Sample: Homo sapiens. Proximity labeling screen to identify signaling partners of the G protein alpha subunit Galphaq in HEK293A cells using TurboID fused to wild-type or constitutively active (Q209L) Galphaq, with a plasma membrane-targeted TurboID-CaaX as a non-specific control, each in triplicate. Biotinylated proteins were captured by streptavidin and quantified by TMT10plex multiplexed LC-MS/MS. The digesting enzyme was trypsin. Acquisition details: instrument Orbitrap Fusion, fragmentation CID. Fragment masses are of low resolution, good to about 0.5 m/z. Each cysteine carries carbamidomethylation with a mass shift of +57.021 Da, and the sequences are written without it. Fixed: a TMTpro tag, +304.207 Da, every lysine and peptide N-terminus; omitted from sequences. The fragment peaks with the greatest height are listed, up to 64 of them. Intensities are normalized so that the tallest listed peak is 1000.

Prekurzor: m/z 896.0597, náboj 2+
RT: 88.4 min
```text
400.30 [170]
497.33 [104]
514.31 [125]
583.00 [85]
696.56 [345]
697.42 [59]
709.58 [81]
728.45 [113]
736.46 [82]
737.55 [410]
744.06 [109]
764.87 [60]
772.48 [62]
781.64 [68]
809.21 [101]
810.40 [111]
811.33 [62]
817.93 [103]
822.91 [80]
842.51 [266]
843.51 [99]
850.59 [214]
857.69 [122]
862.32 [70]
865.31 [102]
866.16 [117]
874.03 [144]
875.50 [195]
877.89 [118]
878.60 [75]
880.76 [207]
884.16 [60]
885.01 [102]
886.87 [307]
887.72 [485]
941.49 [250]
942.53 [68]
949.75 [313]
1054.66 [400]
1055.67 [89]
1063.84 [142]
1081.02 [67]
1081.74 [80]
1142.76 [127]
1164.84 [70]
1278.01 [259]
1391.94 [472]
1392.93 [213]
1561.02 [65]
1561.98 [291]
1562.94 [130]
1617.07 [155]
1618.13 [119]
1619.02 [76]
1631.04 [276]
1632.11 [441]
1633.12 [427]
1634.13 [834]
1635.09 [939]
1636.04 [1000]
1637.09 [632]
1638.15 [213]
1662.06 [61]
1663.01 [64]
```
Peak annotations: y4 at 400.30, y5-NH3 at 497.33, y5 at 514.31, b5++ at 583.00, b7++ at 696.56, a1 at 709.58, y7 at 728.45, b1 at 737.55, b10++ at 809.21, y8 at 842.51, y8 M+1 at 843.51, b2 at 850.59, prec-H2O++ at 886.87, y9 at 941.49, y9 M+1 at 942.53, b3 at 949.75, y10 at 1054.66, y10 M+1 at 1055.67, b4 at 1063.84, b5 at 1164.84, b6 at 1278.01, b7 at 1391.94, b7 M+1 at 1392.93, b10 at 1617.07, b10 M+1 at 1618.13
Peptide call: KLVNTINPGAR
Probability correct: 99%
Mods: only the fixed ones; Molecular formula: C67[13C]14H141N19[15N]4O21; Cleavages seen: 8 of 10; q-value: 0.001; Protein match: Regulator of nonsense transcripts 1 (UPF1, Q92900); Protein positions: 929-939; Order not fixed by the main ion series: P8-A10